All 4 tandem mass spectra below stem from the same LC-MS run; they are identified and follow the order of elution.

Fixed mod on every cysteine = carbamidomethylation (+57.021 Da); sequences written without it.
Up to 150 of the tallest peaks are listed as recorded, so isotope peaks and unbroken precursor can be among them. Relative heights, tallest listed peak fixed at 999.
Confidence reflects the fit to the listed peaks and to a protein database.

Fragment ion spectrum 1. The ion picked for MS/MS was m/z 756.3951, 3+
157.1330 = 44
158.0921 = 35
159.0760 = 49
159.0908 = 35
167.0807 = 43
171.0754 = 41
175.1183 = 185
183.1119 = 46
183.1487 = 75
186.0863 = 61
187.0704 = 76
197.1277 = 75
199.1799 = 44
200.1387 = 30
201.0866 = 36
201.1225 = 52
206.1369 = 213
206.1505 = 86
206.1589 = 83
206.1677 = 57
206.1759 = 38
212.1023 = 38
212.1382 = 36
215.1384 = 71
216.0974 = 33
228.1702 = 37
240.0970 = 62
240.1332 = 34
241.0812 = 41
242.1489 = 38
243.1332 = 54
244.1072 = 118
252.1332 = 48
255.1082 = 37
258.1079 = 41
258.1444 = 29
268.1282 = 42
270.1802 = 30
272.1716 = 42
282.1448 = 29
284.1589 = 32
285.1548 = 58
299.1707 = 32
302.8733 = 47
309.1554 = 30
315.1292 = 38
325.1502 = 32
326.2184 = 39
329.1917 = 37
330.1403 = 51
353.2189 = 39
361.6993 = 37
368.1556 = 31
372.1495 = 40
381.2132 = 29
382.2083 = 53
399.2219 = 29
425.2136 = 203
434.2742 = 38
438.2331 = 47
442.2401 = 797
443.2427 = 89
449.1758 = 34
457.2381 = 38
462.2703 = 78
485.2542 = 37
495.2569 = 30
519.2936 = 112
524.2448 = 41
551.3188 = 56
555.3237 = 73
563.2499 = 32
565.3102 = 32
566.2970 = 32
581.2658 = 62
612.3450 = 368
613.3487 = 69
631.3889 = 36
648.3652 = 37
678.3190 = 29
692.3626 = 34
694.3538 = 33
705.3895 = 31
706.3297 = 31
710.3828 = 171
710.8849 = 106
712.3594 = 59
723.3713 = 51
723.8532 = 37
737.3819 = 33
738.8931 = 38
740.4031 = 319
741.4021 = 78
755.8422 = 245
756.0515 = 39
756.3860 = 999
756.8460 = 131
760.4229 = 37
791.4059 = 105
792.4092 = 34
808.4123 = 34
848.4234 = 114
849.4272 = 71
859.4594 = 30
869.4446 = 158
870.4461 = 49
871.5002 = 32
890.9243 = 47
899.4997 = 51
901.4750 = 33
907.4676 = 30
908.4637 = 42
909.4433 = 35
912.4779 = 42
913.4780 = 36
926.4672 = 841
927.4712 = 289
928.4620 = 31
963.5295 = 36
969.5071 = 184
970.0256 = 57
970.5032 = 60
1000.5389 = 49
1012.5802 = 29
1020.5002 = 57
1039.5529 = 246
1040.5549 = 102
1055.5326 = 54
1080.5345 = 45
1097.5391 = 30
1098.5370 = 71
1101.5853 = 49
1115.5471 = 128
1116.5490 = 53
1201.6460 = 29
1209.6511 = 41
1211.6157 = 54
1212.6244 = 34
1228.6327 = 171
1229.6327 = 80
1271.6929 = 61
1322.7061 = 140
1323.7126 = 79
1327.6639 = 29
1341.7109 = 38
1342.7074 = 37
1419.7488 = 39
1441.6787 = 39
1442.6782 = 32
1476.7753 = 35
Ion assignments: y(9) 926.4672, y(4) 442.2401, y(6) 612.3450, y(7) 740.4031, y(9) M+1 927.4712, y(10) 1039.5529, y(4)-17 425.2136, y(1) 175.1183, b(14) 1228.6327, y(14)^2+ 710.3828, y(8) 869.4446, y(13) 1322.7061, b(13) 1115.5471, b(10) 848.4234, int. PPGPIG 519.2936, y(14)^2+ M+1 710.8849, b(9) 791.4059, y(10) M+1 1040.5549, y(4) M+1 443.2427, b(14) M+1 1229.6327, y(13) M+1 1323.7126, int. PPGPI 462.2703, y(7) M+1 741.4021, int. GE 187.0704, y(5) 555.3237, b(10) M+1 849.4272, y(6) M+1 613.3487, b(7) 581.2658, int. EQ-18 240.0970, int. QG 186.0863, int. PP(ox)GLIG 551.3188, b(13) M+1 1116.5490, b(4) 330.1403, y(7)-17 723.3713, int. GE-28 159.0760, y(8) M+1 870.4461, int. GPP 252.1332, int. GPP(ox) 268.1282, y(2) 272.1716, y(9)-18 908.4637, y(19)-17^2+ 912.4779, int. P(ox)G 171.0754, y(12) 1209.6511, int. EQ 258.1079, b(6) 524.2448, int. GEQG 372.1495, y(14) 1419.7488, b(15) 1341.7109, y(15)^2+ 738.8931, int. GEQ 315.1292, y(3) 329.1917, b(3)-18 255.1082, b(15) M+1 1342.7074, y(15) 1476.7753, y(9)-17 909.4433, y(1)-17 158.0921, b(9) M+1 792.4092, int. SQ 216.0974, int. QGI 299.1707, int. P(ox)GL 284.1589, int. GPP(ox)G 325.1502, b(7)-18 563.2499, b(13)-18 1097.5391, int. GPPG 309.1554, int. IGPP(ox) 381.2132, b(8) 678.3190
Best candidate: GSQGPPGPIGPP(ox)GLIGEQGIP(ox)GPR
Certainty: fairly confident, 90%

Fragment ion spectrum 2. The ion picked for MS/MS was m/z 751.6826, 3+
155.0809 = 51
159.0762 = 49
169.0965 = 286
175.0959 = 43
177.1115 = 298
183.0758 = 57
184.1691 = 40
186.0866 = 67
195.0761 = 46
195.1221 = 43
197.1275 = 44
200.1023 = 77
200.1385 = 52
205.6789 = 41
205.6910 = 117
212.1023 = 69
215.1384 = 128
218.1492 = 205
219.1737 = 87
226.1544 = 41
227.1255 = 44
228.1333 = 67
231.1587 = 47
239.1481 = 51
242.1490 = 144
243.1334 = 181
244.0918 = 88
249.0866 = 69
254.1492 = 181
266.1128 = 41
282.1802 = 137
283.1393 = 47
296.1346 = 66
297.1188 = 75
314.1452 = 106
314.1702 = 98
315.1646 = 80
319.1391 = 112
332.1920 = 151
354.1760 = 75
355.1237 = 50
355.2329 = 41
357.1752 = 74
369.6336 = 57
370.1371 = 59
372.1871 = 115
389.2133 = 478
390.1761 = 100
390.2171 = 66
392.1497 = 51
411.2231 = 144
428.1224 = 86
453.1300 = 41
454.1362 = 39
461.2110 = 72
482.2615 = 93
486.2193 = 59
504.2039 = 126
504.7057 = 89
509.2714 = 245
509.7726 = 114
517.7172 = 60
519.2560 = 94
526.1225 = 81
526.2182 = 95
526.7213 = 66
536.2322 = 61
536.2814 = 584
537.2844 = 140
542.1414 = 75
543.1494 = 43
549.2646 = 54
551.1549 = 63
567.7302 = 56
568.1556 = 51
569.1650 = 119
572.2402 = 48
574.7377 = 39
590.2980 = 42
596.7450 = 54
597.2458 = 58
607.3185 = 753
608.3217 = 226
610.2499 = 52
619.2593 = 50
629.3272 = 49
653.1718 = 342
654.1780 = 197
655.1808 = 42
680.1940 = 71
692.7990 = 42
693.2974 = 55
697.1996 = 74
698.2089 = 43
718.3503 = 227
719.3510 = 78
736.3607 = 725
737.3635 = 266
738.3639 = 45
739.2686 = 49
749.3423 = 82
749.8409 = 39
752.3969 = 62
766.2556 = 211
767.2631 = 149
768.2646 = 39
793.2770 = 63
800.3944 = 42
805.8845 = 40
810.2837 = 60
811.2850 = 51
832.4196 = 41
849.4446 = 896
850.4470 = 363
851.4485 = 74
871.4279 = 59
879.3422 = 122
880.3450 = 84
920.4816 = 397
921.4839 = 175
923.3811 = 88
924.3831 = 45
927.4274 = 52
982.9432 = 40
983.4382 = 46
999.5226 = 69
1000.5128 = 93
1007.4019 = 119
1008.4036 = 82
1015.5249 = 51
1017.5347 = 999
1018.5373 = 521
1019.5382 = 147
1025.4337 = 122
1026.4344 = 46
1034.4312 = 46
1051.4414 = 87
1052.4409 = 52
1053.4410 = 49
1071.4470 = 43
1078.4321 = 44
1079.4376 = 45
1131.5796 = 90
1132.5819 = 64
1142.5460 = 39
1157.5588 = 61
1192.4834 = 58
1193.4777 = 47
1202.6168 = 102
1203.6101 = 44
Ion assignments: y(10) 1017.5347, y(8) 849.4446, y(6) 607.3185, y(7) 736.3607, y(5) 536.2814, y(10) M+1 1018.5373, y(4) 389.2133, y(9) 920.4816, y(8) M+1 850.4470, int. PA 169.0965, y(7) M+1 737.3635, y(10)^2+ 509.2714, y(7)-18 718.3503, y(6) M+1 608.3217, y(2) 218.1492, b(3)-18 254.1492, int. LE 243.1334, y(9) M+1 921.4839, y(3) 332.1920, y(10) M+2 1019.5382, int. QI 242.1490, int. PALE 411.2231, y(5) M+1 537.2844, int. PAL 282.1802, int. TL 215.1384, y(4)-17 372.1871, y(10)^2+ M+1 509.7726, int. FGN 319.1391, int. QAN 314.1452, y(12) 1202.6168, int. AFGN 390.1761, int. ALE 314.1702, y(5)-17 519.2560, int. PALEA 482.2615, y(10)-17 1000.5128, y(11) 1131.5796, int. DQ 244.0918, y(3)-17 315.1646, y(7)-18 M+1 719.3510, int. QA 200.1023, int. ANPA 354.1760, b(6) 697.1996, int. DQI 357.1752, y(8) M+2 851.4485, y(10)-18 999.5226, int. NP 212.1023, int. AN 186.0866, y(4) M+1 390.2171, y(11) M+1 1132.5819, b(7) 810.2837, y(2)-18 200.1385, b(7) M+1 811.2850, int. PALEAF 629.3272, b(2) 159.0762, int. ANP 283.1393, y(7) M+2 738.3639, y(12) M+1 1203.6101, int. TL-18 197.1275, b(6) M+1 698.2089, y(6)-17 590.2980, int. QII 355.2329, y(8)-17 832.4196
Best candidate: GTLEDQIIQANPALEAFGNAK plus an iron(III) ion in place of three protons (+52.911 Da), site not determined
Certainty: fairly confident, 90%

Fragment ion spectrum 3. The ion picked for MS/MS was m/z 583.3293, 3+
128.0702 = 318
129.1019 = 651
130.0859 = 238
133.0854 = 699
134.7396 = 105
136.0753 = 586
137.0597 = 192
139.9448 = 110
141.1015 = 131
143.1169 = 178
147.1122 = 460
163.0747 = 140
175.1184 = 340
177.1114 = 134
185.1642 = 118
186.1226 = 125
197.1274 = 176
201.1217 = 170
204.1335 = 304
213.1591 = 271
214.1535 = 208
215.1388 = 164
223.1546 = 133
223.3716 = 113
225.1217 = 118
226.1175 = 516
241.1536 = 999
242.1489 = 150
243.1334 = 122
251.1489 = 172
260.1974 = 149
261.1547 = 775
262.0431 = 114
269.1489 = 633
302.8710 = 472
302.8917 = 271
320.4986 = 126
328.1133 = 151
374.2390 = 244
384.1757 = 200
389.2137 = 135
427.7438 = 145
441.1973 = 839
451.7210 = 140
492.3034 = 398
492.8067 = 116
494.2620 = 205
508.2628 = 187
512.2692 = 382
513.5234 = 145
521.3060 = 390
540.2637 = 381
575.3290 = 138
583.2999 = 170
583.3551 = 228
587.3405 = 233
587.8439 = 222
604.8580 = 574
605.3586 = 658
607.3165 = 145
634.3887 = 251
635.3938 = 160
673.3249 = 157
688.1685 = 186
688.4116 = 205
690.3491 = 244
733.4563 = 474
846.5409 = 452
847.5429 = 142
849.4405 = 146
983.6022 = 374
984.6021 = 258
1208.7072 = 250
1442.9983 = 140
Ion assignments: a(2) 241.1536, b(4) 441.1973, y(3) 261.1547, y(11)^2+ M+1 605.3586, y(1)-18 129.1019, b(2) 269.1489, y(11)^2+ 604.8580, int. PQ 226.1175, y(7) 733.4563, y(1) 147.1122, y(8) 846.5409, y(9)^2+ 492.3034, y(5) 521.3060, a(5) 512.2692, b(5) 540.2637, y(9) 983.6022, y(2) 204.1335, int. LV 213.1591, y(9) M+1 984.6021, y(6) 634.3887, y(11) 1208.7072, y(4) 374.2390, y(1)-17 130.0859, int. PQHLVL 688.4116, b(3) 384.1757, b(9)^2+ 508.2628, int. VP 197.1274, int. HL 251.1489, y(6) M+1 635.3938, y(8) M+1 847.5429, b(8)^2+ 451.7210, int. PQHLV 575.3290, int. HL-28 223.1546, y(2)-18 186.1226, int. LV-28 185.1642, y(9)^2+ M+1 492.8067
Best candidate: (+26)-IEDGVPQHLVLFLGGK
Certainty: fairly confident, 85%

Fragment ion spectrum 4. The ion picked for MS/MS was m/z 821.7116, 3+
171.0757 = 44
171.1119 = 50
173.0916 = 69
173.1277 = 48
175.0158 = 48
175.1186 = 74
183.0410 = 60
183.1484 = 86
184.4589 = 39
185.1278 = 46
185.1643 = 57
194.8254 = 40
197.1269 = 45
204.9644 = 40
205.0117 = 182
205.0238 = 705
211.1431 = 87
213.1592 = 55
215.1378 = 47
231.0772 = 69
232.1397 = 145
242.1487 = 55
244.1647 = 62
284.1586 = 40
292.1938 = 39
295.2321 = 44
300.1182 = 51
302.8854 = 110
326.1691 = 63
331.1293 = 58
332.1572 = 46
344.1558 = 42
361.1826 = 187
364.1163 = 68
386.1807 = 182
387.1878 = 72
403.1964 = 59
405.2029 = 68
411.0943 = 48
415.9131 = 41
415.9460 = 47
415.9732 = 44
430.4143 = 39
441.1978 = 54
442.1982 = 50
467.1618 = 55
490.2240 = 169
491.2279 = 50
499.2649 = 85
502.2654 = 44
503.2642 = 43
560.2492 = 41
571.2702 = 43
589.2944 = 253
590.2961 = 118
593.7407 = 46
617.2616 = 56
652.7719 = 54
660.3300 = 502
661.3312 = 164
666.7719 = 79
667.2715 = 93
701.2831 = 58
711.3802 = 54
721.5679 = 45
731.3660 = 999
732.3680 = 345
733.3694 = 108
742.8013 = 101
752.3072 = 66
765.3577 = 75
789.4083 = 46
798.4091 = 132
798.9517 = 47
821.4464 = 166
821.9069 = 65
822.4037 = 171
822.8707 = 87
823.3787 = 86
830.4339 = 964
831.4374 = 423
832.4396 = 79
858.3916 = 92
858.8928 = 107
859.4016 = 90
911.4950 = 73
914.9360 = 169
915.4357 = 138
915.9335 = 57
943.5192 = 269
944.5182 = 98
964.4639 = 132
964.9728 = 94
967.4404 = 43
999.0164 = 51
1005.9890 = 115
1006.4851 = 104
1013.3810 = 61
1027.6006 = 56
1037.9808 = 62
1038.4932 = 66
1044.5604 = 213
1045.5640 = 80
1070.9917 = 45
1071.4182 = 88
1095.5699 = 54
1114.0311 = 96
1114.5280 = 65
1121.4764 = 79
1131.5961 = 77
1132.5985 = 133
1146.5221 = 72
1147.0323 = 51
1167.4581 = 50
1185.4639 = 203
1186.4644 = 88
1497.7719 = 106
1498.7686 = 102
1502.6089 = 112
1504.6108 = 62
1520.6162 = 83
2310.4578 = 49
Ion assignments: y(7) 731.3660, y(8) 830.4339, y(6) 660.3300, y(8) M+1 831.4374, y(7) M+1 732.3680, y(9) 943.5192, y(5) 589.2944, y(10) 1044.5604, b(11) 1185.4639, y(3) 361.1826, y(4) 490.2240, y(17)^2+ 914.9360, y(6) M+1 661.3312, y(2) 232.1397, y(17)^2+ M+1 915.4357, y(18)^2+ 964.4639, y(5) M+1 590.2961, y(19)-64^2+ 1005.9890, b(14)-18 1502.6089, y(7) M+2 733.3694, y(16)^2+ M+1 858.8928, y(19)-64^2+ M+1 1006.4851, y(9) M+1 944.5182, y(18)^2+ M+1 964.9728, y(16)^2+ 858.3916, y(16)^2+ M+2 859.4016, b(10) 1071.4182, b(11) M+1 1186.4644, b(14) 1520.6162, y(10) M+1 1045.5640, y(8) M+2 832.4396, y(11) 1131.5961, y(14)^2+ 765.3577, y(1) 175.1186, b(2) 173.0916, int. SEM(ox) 364.1163, y(19)^2+ 1037.9808, y(17)^2+ M+2 915.9335, int. VL-28 185.1643, b(6)-18 617.2616, int. VL 213.1592, int. VAA 242.1487, int. VA 171.1119, y(4) M+1 491.2279, b(11)-18 1167.4581, int. TI 215.1378, int. LA 185.1278, int. TI-18 197.1269, b(6)-64 571.2702, y(3)-17 344.1558
Best candidate: TASEM(ox)VLADDNFSTIVAAVEEGR and a sodium ion in place of a proton (+21.982 Da), position not fixed by the fragments
Certainty: fairly confident, 90%

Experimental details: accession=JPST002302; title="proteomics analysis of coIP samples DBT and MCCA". The sample was prepared from Mus musculus. Experimental condition: genotype: wild type; treatment: anti-MCCA antibody pull-down. The sample was digested using trypsin. The instrument in this experiment was Q Exactive; ions were fragmented by HCD.